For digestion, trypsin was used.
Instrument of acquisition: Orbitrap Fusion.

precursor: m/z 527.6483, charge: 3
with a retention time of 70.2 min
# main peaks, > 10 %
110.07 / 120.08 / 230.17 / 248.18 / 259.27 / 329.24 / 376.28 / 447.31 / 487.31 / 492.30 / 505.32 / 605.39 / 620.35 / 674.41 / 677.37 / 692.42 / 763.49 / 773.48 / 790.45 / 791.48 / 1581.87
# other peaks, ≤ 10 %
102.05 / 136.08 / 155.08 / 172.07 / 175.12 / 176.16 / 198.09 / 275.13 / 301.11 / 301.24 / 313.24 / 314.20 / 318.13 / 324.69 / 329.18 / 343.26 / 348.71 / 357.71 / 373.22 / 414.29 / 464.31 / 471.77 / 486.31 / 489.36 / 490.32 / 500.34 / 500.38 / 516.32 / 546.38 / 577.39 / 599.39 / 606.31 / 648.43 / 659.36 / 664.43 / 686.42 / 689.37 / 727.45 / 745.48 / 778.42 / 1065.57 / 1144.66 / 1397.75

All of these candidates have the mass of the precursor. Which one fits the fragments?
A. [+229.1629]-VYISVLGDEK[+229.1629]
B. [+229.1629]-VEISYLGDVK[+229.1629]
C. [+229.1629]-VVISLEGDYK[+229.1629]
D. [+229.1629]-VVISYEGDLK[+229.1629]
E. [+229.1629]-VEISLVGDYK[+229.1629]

(A)
Matched fragment ions of the b and y series: 10 for A, 2 for B, 2 for C, 5 for D and 2 for E.

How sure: confident
Ion assignments: 692.42 = b(4); 677.37 = y(4); 674.41 = b(4)-H2O; 376.28 = y(1); 230.17 = tag ion; 492.30 = b(2); 505.32 = y(2); 605.39 = b(3); 329.24 = b(1); 791.48 = b(5); 773.48 = b(5)-H2O; 620.35 = y(3); 487.31 = y(2)-H2O; 763.49 = a(5); 790.45 = y(5); 301.24 = a(1); 136.08 = immonium Y; 577.39 = a(3); 664.43 = a(4); 659.36 = y(4)-H2O; 464.31 = a(2); 102.05 = immonium E